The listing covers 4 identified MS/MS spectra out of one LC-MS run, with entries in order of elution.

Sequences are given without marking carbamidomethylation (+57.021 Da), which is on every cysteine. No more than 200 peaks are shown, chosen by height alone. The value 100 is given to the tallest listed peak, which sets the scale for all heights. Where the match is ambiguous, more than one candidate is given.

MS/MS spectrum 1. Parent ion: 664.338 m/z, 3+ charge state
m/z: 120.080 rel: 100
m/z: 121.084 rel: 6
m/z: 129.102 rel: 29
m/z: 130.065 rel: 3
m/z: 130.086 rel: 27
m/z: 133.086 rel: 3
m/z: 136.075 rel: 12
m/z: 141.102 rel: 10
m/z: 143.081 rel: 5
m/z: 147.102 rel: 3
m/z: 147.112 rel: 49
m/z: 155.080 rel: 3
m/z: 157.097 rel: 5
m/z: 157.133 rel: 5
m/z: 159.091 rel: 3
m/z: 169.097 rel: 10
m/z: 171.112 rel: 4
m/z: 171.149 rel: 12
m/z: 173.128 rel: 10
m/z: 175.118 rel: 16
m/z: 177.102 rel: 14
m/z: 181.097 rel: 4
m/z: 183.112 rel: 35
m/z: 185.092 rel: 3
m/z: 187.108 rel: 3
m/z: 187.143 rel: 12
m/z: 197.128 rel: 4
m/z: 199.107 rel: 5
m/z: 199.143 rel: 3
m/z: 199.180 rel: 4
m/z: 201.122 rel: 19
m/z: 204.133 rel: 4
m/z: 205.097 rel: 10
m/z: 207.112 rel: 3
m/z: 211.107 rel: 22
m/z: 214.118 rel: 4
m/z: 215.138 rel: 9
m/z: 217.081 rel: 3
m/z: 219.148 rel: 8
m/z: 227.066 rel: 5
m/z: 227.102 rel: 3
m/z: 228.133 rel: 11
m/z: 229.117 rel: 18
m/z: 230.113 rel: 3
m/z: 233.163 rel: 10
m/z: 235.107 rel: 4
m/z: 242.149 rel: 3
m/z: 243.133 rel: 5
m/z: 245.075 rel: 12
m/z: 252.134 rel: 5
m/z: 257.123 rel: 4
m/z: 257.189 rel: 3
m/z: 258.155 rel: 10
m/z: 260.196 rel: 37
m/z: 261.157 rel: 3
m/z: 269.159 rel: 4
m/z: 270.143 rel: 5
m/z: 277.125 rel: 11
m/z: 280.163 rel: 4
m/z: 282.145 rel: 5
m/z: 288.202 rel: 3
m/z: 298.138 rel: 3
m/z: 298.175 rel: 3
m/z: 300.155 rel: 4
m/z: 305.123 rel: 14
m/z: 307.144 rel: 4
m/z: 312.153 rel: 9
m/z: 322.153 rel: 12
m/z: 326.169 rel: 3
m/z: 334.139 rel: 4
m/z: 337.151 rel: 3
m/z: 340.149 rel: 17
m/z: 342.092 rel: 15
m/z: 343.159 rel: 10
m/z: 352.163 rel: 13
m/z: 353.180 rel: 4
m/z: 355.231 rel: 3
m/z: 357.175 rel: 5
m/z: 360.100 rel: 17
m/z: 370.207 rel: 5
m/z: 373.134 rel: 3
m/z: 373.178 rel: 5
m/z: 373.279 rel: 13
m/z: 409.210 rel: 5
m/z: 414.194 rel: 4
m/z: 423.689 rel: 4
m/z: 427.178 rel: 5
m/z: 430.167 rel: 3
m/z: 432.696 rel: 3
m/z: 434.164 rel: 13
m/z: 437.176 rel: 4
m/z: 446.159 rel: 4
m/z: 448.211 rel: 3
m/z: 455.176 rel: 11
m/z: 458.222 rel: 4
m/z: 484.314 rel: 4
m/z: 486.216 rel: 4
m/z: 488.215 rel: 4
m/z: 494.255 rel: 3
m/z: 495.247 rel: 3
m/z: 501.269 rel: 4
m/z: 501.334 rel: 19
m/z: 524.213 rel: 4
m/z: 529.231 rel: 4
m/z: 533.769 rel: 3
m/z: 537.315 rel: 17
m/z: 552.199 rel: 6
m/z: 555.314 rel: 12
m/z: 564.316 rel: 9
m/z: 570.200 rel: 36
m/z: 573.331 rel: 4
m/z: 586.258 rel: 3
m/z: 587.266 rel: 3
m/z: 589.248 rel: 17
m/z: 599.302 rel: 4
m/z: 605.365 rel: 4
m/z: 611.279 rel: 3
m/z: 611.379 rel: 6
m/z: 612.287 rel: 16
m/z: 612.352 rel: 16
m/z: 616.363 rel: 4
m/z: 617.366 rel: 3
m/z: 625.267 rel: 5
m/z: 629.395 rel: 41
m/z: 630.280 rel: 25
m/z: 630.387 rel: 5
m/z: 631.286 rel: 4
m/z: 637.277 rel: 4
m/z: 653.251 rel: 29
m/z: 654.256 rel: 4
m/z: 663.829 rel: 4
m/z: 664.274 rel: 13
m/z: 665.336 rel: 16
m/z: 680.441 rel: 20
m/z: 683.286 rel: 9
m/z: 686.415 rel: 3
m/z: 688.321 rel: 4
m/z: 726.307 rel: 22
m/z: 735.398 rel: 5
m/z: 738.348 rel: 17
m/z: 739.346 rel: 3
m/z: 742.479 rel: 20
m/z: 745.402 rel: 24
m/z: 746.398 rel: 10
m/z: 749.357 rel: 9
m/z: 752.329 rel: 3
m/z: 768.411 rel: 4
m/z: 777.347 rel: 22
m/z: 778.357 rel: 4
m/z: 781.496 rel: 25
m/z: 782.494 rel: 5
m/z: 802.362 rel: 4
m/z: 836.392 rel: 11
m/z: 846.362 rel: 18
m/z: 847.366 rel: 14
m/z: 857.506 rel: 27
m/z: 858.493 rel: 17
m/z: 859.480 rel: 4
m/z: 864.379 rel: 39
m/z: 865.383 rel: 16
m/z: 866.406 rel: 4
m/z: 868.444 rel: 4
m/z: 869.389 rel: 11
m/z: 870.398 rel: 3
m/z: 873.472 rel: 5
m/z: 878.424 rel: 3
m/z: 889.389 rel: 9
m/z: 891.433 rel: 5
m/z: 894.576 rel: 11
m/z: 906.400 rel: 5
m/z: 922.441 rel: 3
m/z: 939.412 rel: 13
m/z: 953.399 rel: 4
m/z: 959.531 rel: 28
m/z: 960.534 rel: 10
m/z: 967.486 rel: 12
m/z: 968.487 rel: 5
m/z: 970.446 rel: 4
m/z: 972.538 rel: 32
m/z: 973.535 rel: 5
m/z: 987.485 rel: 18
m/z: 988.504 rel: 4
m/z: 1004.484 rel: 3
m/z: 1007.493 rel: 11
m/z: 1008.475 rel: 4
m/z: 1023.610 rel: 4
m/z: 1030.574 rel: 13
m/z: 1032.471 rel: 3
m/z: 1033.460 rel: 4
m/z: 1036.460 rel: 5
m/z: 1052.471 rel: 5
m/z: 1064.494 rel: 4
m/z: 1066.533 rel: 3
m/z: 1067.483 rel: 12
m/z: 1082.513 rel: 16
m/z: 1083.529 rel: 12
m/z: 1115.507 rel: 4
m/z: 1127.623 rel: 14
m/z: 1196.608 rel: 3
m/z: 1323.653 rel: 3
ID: (carb)-DRDVTFSPATIENELIK - 99%
Elemental formula: C86H139N23O31
Protein match: Mesencephalic astrocyte-derived neurotrophic factor (MANF, P55145)
Fragment matches: 147.11 is y1 +K, 260.20 is y2 +I, 373.28 is y3 +L, 187.14 is y3(2+), 616.36 is y5 +NE, 745.40 is y6 +E, 858.49 is y7 +I, 959.53 is y8 +T, 1030.57 is y9 +A, 1127.62 is y10 +P, 564.32 is y10(2+), 430.17 is b3 +(carb)-DRD, 529.23 is b4 +V, 630.28 is b5 +T, 777.35 is b6 +F, 864.38 is b7 +S, 432.70 is b7(2+), 1032.47 is b9 +PA, 688.32 is b12(2+) +TIE, 866.41 is b15(2+) +NEL, 129.10 is y1-H2O, 130.09 is y1-NH3, 484.31 is y4-H2O, 555.31 is y10-H2O(2+), 846.36 is b7-H2O, 423.69 is b7-H2O(2+), 1115.51 is b10-H2O, 749.36 is a6, 252.13 is PAT-H2O internal, 270.14 is PAT internal, 357.18 is IEN internal, 373.13 is ENE internal, 458.22 is TIEN internal, 486.22 is IENE internal, 120.08 is imm. F, 121.08 is imm. F+i, 631.29 is b5+i, 778.36 is b6+i, 847.37 is b7-H2O+i, 865.38 is b7+i, 960.53 is y8+i

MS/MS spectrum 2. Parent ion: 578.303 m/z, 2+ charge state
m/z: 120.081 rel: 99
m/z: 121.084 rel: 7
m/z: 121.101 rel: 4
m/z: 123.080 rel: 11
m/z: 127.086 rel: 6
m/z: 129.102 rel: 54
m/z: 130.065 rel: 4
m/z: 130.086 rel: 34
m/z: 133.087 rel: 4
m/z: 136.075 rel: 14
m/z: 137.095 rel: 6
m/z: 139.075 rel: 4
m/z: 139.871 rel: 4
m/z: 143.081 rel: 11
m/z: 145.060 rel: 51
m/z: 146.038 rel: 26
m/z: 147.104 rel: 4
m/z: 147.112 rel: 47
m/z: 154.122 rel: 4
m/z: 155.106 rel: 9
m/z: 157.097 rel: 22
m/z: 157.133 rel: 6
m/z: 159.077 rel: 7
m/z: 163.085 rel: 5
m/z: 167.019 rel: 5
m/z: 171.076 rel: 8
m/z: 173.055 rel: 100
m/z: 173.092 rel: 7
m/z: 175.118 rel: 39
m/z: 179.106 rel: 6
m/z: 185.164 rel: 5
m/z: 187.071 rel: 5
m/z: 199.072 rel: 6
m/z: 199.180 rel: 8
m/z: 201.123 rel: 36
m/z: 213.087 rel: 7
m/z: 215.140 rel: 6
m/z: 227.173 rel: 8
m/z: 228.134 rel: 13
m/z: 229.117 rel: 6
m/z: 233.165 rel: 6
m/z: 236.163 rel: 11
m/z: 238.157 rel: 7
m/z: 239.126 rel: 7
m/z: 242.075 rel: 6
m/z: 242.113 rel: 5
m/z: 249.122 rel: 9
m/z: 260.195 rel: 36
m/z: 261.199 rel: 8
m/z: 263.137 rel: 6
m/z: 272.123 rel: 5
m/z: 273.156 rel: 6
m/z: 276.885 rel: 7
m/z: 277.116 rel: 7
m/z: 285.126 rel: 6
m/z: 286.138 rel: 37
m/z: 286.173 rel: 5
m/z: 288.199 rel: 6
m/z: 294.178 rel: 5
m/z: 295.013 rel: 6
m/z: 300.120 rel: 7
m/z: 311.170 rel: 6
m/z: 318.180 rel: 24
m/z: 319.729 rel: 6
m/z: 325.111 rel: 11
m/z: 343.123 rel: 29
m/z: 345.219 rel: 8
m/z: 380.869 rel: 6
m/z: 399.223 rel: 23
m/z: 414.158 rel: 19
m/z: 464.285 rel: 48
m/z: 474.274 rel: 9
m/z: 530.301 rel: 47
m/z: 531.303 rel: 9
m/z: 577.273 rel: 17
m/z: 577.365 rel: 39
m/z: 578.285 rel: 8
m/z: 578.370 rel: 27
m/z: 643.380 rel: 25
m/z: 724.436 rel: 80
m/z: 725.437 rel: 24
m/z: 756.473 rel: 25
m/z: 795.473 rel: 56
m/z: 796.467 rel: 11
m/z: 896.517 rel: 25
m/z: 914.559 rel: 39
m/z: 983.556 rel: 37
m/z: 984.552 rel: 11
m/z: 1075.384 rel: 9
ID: (carb)-ESTAFLGFLK - 99%
Elemental formula: C54H82N12O16
Protein match: Autophagy-related protein 9A (ATG9A, Q7Z3C6)
Fragment matches: 147.11 is y1 +K, 260.20 is y2 +L, 464.29 is y4 +GF, 724.44 is y6 +FL, 795.47 is y7 +A, 896.52 is y8 +T, 983.56 is y9 +S, 173.06 is b1 +(carb)-E, 129.10 is y1-H2O, 130.09 is y1-NH3, 242.08 is b2-H2O, 343.12 is b3-H2O, 414.16 is b4-H2O, 145.06 is a1, 173.09 is TA internal, 318.18 is FLG internal, 120.08 is imm. F, 121.08 is imm. F+i, 261.20 is y2+i, 725.44 is y6+i, 984.55 is y9+i

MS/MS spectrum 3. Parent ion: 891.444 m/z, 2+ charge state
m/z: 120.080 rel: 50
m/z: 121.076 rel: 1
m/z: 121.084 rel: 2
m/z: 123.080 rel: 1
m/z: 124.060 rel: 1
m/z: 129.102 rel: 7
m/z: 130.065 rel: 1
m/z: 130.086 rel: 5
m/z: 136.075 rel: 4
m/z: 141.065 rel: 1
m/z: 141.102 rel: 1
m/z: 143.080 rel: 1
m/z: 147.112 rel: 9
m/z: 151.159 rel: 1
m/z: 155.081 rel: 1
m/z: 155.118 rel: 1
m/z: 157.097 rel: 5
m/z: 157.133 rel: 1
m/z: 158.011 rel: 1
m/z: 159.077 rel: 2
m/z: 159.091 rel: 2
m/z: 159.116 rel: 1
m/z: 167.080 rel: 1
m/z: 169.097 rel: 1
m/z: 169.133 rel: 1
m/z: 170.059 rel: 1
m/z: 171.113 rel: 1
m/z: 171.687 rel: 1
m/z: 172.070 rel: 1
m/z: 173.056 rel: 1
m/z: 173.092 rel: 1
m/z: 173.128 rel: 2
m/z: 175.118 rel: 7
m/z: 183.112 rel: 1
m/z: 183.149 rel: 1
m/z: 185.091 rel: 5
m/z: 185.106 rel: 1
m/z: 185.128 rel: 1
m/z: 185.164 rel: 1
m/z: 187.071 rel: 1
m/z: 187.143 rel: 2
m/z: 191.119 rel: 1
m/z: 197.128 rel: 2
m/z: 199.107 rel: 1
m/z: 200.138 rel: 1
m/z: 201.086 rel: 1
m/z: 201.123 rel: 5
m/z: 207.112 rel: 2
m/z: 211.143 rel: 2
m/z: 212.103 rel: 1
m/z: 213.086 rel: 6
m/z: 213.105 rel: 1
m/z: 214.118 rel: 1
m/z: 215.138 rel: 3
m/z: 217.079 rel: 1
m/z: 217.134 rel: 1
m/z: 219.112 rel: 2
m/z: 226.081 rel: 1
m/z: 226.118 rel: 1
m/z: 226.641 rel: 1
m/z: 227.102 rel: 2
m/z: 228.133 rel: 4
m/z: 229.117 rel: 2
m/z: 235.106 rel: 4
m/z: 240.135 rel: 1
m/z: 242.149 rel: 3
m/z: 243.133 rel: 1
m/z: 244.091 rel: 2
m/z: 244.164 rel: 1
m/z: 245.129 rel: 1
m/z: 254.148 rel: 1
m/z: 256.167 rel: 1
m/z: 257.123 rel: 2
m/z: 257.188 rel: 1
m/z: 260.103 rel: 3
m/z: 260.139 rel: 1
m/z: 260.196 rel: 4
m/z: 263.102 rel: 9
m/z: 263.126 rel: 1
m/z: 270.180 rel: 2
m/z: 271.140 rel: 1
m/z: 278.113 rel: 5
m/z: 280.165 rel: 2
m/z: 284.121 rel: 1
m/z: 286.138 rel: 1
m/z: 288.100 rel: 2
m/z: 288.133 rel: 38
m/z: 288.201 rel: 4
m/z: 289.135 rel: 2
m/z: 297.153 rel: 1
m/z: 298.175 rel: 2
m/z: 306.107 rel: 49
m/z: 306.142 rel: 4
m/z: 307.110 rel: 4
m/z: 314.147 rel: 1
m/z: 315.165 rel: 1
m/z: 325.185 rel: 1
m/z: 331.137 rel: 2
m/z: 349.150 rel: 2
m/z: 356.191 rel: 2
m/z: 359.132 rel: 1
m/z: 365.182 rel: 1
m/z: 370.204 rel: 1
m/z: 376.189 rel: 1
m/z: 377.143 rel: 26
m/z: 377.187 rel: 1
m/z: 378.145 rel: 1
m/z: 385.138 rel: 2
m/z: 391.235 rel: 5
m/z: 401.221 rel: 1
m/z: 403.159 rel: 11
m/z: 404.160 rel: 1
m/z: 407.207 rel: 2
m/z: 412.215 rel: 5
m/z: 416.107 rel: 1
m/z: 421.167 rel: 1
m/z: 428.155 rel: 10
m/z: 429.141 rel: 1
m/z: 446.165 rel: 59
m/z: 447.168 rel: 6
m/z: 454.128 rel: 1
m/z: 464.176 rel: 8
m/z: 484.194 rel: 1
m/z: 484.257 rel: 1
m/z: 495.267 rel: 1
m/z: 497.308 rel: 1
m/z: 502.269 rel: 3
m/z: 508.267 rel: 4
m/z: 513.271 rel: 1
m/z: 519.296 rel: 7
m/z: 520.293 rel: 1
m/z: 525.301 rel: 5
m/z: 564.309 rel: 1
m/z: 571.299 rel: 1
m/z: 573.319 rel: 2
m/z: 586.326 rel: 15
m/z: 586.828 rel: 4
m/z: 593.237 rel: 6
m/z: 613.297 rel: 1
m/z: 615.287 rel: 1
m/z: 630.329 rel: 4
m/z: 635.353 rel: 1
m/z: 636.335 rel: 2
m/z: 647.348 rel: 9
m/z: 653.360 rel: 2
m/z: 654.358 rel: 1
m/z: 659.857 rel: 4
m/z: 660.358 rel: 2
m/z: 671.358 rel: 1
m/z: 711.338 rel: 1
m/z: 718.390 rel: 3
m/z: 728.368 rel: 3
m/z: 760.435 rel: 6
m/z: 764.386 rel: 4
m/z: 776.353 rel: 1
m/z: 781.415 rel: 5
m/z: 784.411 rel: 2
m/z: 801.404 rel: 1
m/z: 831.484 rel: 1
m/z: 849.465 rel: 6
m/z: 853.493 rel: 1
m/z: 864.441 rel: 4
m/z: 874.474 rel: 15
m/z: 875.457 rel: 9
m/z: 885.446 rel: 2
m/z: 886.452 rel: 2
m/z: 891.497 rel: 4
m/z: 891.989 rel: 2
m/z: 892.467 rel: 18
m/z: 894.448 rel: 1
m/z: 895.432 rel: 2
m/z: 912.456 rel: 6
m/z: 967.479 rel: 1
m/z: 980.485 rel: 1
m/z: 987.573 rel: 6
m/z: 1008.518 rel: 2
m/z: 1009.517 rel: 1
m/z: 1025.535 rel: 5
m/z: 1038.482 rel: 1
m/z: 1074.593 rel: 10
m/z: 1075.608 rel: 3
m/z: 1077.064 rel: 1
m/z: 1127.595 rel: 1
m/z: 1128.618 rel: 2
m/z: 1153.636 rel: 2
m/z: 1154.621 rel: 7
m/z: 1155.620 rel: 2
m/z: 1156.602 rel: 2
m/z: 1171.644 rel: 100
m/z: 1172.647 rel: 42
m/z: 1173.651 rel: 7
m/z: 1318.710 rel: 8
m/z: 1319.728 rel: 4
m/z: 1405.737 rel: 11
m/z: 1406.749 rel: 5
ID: (carb)-DFASFPSINLQQMLK - 99%
Elemental formula: C80H124N20O24S
Protein match: Protein O-glucosyltransferase 3 (POGLUT3, Q7Z4H8)
Fragment matches: 147.11 is y1 +K, 260.20 is y2 +L, 391.24 is y3 +M, 519.30 is y4 +Q, 647.35 is y5 +Q, 760.44 is y6 +L, 874.47 is y7 +N, 1074.59 is y9 +SI, 1171.64 is y10 +P, 586.33 is y10(2+), 1318.71 is y11 +F, 659.86 is y11(2+), 1405.74 is y12 +S, 306.11 is b2 +(carb)-DF, 377.14 is b3 +A, 464.18 is b4 +S, 129.10 is y1-H2O, 130.09 is y1-NH3, 502.27 is y4-NH3, 630.33 is y5-NH3, 1153.64 is y10-H2O, 1154.62 is y10-NH3, 288.10 is b2-H2O, 359.13 is b3-H2O, 446.17 is b4-H2O, 593.24 is b5-H2O, 278.11 is a2, 349.15 is a3, 141.07 is AS-H2O internal, 157.10 is PS-CO internal, 159.08 is AS internal, 167.08 is PS-H2O internal, 173.13 is SI-CO internal, 183.11 is SI-H2O internal, 185.09 is PS internal, 191.12 is FA-CO internal, 200.14 is IN-CO internal, 201.12 is SI internal, 207.11 is SF-CO internal, 217.13 is FP-CO internal, 219.11 is FA internal, 228.13 is IN internal, 235.11 is SF internal, 242.15 is LQ internal, 245.13 is FP internal, 257.12 is QQ internal, 260.10 is QM internal, 280.17 is PSI-H2O internal, 288.13 is FAS-H2O internal, 297.15 is SIN-H2O internal, 298.18 is PSI internal, 306.14 is FAS internal, 315.17 is SIN internal, 356.19 is NLQ internal, 370.20 is LQQ internal, 412.22 is PSIN internal, 525.30 is PSINL internal, 653.36 is PSINLQ internal, 120.08 is imm. F, 121.08 is imm. F+i, 289.14 is FAS-H2O internal+i, 307.11 is b2+i, 378.15 is b3+i, 447.17 is b4-H2O+i, 586.83 is y10(2+)+i, 654.36 is PSINLQ internal+i, 660.36 is y11(2+)+i, 1155.62 is y10-NH3+i, 1172.65 is y10+i, 1173.65 is y10+2i, 1406.75 is y12+i

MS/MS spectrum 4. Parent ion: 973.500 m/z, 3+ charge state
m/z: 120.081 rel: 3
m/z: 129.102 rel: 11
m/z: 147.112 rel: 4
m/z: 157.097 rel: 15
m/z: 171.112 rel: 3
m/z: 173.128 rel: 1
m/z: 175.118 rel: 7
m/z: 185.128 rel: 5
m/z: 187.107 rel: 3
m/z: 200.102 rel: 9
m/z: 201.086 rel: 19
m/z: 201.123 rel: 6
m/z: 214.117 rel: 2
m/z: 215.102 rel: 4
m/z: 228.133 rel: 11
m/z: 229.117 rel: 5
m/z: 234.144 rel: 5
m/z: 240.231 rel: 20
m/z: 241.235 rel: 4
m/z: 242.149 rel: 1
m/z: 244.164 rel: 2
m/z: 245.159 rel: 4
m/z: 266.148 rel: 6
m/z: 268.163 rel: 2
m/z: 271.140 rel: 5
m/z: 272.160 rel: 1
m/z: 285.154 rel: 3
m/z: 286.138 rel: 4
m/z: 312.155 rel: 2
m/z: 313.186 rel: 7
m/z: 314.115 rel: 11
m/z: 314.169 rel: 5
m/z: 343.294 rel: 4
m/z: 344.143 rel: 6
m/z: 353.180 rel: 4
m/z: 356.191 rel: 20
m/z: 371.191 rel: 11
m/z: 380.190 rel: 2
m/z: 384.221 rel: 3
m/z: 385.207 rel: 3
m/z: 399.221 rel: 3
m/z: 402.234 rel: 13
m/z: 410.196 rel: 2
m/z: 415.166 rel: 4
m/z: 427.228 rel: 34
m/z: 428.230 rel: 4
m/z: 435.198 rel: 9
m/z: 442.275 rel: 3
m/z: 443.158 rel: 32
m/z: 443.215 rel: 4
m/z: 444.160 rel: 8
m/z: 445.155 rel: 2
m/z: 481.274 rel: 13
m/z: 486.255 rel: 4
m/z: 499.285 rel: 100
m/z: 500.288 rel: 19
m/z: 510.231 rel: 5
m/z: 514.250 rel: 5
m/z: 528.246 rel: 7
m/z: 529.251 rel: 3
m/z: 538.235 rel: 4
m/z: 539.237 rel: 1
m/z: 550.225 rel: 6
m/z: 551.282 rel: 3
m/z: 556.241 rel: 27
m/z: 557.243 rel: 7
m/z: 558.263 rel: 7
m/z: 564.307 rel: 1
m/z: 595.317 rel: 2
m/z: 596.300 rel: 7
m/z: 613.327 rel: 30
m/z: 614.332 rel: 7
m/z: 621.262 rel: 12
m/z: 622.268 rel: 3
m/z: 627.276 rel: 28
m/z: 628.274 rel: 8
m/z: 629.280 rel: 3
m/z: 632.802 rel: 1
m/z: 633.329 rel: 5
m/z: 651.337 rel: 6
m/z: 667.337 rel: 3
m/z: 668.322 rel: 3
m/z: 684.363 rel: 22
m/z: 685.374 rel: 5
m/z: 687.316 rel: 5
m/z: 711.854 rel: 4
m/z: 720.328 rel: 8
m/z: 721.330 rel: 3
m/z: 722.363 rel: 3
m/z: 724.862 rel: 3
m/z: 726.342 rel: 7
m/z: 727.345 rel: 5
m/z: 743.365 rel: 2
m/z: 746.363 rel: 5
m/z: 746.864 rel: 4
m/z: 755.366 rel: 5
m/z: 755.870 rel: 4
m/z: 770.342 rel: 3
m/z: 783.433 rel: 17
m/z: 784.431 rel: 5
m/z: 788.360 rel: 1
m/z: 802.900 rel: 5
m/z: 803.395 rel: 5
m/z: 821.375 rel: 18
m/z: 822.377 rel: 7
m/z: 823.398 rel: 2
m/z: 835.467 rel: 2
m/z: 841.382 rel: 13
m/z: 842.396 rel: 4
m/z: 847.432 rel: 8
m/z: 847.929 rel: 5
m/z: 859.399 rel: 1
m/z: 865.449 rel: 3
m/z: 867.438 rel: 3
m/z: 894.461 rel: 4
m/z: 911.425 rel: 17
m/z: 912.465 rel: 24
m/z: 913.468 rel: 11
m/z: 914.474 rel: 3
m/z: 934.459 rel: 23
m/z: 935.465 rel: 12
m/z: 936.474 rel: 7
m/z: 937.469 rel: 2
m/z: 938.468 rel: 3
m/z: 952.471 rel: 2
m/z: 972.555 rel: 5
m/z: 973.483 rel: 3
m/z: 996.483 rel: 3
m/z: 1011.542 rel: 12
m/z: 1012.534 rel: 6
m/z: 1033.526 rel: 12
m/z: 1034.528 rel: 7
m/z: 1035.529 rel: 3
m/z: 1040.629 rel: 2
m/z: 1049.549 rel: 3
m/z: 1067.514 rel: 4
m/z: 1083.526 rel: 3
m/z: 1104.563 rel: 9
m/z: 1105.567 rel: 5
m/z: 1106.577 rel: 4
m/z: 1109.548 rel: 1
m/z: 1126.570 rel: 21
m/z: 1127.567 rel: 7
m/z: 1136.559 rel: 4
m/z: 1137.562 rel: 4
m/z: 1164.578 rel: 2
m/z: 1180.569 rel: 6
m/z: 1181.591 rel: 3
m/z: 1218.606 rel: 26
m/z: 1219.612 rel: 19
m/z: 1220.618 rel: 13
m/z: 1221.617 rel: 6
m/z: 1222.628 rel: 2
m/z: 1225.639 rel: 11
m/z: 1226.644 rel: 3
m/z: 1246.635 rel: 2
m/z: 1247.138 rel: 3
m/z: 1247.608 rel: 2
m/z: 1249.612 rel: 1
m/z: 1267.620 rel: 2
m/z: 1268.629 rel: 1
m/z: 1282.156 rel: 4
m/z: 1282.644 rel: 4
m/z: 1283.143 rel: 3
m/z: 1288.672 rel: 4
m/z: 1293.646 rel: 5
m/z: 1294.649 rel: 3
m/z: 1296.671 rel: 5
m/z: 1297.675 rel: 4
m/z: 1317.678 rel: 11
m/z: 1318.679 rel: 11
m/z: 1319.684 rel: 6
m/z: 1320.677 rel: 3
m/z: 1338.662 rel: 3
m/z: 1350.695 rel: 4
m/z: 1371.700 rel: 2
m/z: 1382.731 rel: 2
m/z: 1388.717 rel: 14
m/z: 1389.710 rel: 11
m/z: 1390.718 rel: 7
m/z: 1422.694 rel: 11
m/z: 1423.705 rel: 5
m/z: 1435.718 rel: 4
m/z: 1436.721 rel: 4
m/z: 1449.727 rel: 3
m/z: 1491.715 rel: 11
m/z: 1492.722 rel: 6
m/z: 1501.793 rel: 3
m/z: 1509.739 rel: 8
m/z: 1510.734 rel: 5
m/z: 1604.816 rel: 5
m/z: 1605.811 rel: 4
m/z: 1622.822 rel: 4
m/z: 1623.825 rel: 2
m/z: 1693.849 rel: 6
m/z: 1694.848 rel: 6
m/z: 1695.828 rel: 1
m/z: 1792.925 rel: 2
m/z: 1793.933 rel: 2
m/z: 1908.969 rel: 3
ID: (carb)-LAQAMETALAHLESLAVDVEVANPPASK - 99%
Elemental formula: C126H208N34O43S
Fragment matches: 147.11 is y1 +K, 234.14 is y2 +S, 402.23 is y4 +PA, 499.29 is y5 +P, 613.33 is y6 +N, 684.36 is y7 +A, 783.43 is y8 +V, 912.47 is y9 +E, 1011.54 is y10 +V, 1126.57 is y11 +D, 1225.64 is y12 +V, 1296.67 is y13 +A, 1246.64 is y24(2+), 1282.16 is y25(2+) +A, 157.10 is b1 +(carb)-L, 228.13 is b2 +A, 356.19 is b3 +Q, 427.23 is b4 +A, 558.26 is b5 +M, 687.32 is b6 +E, 788.36 is b7 +T, 859.40 is b8 +A, 1180.57 is b11 +LAH, 1293.65 is b12 +L, 1422.69 is b13 +E, 711.85 is b13(2+), 1509.74 is b14 +S, 755.37 is b14(2+), 1622.82 is b15 +L, 1693.85 is b16 +A, 847.43 is b16(2+), 1792.93 is b17 +V, 384.22 is y4-H2O, 385.21 is y4-NH3, 481.27 is y5-H2O, 595.32 is y6-H2O, 596.30 is y6-NH3, 667.34 is y7-NH3, 894.46 is y9-H2O, 1109.55 is y11-NH3, 410.20 is b4-NH3, 770.34 is b7-H2O, 841.38 is b8-H2O, 1491.72 is b14-H2O, 746.36 is b14-H2O(2+), 1604.82 is b15-H2O, 802.90 is b15-H2O(2+), 803.40 is b15-NH3(2+), 129.10 is a1, 171.11 is AV internal, 173.13 is SL-CO internal, 185.13 is AL internal, 187.11 is VD-CO internal, 200.10 is AQ internal, 201.12 is SL internal, 215.10 is VD internal, 229.12 is VE internal, 266.15 is PPA internal, 271.14 is AQA internal, 272.16 is SLA internal, 285.15 is VAN internal, 286.14 is AVD internal, 314.17 is VDV internal, 344.14 is DVE internal, 353.18 is PPAS internal, 380.19 is HLE internal, 399.22 is LAVD internal, 443.22 is VDVE internal, 428.23 is b4+i, 500.29 is y5+i, 614.33 is y6+i, 746.86 is b14-H2O(2+)+i, 755.87 is b14(2+)+i, 784.43 is y8+i, 847.93 is b16(2+)+i, 913.47 is y9+i, 914.47 is y9+2i, 1127.57 is y11+i, 1226.64 is y12+i, 1247.14 is y24(2+)+i, 1294.65 is b12+i, 1297.68 is y13+i, 1423.71 is b13+i, 1492.72 is b14-H2O+i, 1510.73 is b14+i, 1605.81 is b15-H2O+i, 1623.83 is b15+i, 1694.85 is b16+i, 1793.93 is b17+i

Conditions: Organism: Homo sapiens. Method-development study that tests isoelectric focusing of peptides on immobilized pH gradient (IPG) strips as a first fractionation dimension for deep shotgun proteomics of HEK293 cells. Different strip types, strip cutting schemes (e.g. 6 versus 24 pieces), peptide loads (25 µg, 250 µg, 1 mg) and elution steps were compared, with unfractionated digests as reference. Experimental condition: run type: fraction series; strain: HEK293; material: cells; dose: 1 mg peptide; fraction: 01. Digestion enzyme: trypsin. Dissociation method: HCD.